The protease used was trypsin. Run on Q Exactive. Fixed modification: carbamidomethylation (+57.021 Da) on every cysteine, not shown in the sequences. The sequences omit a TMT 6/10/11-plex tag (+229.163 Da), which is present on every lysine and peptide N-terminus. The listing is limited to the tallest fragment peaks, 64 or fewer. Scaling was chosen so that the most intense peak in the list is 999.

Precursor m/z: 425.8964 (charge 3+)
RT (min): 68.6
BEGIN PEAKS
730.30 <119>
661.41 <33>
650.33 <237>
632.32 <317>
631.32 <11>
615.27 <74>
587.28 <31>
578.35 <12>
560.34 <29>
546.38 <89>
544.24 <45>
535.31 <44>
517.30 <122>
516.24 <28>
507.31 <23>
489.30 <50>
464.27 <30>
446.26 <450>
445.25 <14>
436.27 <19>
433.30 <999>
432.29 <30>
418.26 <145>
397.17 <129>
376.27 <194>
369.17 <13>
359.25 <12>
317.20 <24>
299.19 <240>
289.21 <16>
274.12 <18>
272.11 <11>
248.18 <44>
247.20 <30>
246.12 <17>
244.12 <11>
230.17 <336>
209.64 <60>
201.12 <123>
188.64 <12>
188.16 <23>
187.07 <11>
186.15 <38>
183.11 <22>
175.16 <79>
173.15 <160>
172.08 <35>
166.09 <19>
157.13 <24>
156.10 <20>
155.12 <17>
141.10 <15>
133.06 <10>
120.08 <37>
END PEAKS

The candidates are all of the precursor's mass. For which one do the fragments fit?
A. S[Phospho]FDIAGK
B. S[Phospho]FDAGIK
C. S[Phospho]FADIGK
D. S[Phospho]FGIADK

S[Phospho]FADIGK, candidate C. Series b and y, matched ions: 5 for A, 6 for B, 9 for C and 4 for D.

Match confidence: 0.99
Fragment annotation: y1 (376.27), y1(2+) (188.64), y2 (433.30), y3 (546.38), y4 (661.41), b1 (397.17), b2 (544.24), b3 (615.27), b4 (730.30), y1-NH3 (359.25), b2-H3PO4 (446.26), b3-H3PO4 (517.30), b4-H3PO4 (632.32), a1 (369.17), a2 (516.24), a3 (587.28), AD internal (187.07), immonium F (120.08), intact tag (230.17)